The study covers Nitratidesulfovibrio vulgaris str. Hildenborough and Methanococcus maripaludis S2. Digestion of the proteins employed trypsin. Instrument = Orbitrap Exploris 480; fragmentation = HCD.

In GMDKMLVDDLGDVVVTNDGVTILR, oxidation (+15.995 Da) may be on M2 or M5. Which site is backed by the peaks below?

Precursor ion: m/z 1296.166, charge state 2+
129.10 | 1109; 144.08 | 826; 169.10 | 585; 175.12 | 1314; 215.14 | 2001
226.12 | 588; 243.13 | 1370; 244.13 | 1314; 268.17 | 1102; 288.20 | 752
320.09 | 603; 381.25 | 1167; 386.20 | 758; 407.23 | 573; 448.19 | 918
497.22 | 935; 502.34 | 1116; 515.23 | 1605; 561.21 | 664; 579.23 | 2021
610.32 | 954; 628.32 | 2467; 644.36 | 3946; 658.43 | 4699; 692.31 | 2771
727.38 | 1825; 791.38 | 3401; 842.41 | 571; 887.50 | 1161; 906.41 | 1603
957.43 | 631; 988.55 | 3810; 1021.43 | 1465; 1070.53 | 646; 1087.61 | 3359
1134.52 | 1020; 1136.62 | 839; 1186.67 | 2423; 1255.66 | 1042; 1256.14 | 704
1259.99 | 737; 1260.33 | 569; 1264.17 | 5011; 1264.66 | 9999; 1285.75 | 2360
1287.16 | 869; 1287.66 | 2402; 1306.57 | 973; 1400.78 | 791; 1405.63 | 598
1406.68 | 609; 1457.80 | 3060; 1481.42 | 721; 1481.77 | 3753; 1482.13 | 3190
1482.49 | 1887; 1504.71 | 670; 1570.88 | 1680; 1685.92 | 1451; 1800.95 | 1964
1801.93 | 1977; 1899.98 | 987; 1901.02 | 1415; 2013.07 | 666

The site is M2, that is, GM[Oxidation]DKMLVDDLGDVVVTNDGVTILR. Checked against b3 at 320.09, b4 at 448.19 and y21^2 at 1136.62: M2 fits, no fit for M5.

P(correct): 99%
Peak labels: 175.12 y1, 215.14 int(TI), 244.13 int(DK), 288.20 y2, 320.09 b3, 448.19 b4, 502.34 y4, 515.23 b5-CH4SO, 561.21 b5-H2O, 579.23 b5, 658.43 y6, 692.31 b6, 727.38 b7-CH4SO, 791.38 b7, 842.41 b8-CH4SO, 887.50 y8, 906.41 b8, 957.43 b9-CH4SO, 988.55 y9, 1021.43 b9, 1070.53 b10-CH4SO, 1087.61 y10, 1134.52 b10, 1136.62 y21^2, 1186.67 y11, 1264.17 precursor-CH4SO^2, 1264.66 precursor-CH4SO^2 isotope, 1285.75 y12, 1287.16 precursor-H2O^2, 1287.66 precursor-NH3^2, 1306.57 b12, 1400.78 y13, 1405.63 b13, 1457.80 y14, 1504.71 b14, 1570.88 y15, 1685.92 y16, 1800.95 y17, 2013.07 y19